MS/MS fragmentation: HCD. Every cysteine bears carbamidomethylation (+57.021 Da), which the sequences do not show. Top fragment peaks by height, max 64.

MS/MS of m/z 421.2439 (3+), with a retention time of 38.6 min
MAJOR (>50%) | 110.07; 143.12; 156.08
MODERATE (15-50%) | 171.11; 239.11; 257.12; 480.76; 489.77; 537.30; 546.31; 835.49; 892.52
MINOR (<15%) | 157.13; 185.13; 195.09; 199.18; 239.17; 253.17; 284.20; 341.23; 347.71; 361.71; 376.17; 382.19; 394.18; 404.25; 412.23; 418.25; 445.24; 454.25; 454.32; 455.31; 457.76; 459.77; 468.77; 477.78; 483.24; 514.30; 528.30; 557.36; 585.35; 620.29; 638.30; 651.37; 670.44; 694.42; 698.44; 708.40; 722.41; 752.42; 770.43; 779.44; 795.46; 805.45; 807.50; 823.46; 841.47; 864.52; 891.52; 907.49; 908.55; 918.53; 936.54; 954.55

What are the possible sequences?
GLLALRPFHTH [0.99]

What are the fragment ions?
[(156.08, "y1"), (257.12, "y2"), (394.18, "y3"), (638.30, "y5"), (907.49, "y7"), (454.25, "y7 2+"), (489.77, "y8 2+"), (546.31, "y9 2+"), (171.11, "b2"), (284.20, "b3"), (239.11, "y2-H2O"), (376.17, "y3-H2O"), (620.29, "y5-H2O"), (445.24, "y7-H2O 2+"), (480.76, "y8-H2O 2+"), (537.30, "y9-H2O 2+"), (143.12, "a2"), (157.13, "internal LA-CO"), (185.13, "internal LA"), (341.23, "internal ALR"), (382.19, "internal PFH"), (454.32, "internal LALR"), (483.24, "internal PFHT"), (110.07, "imm H")]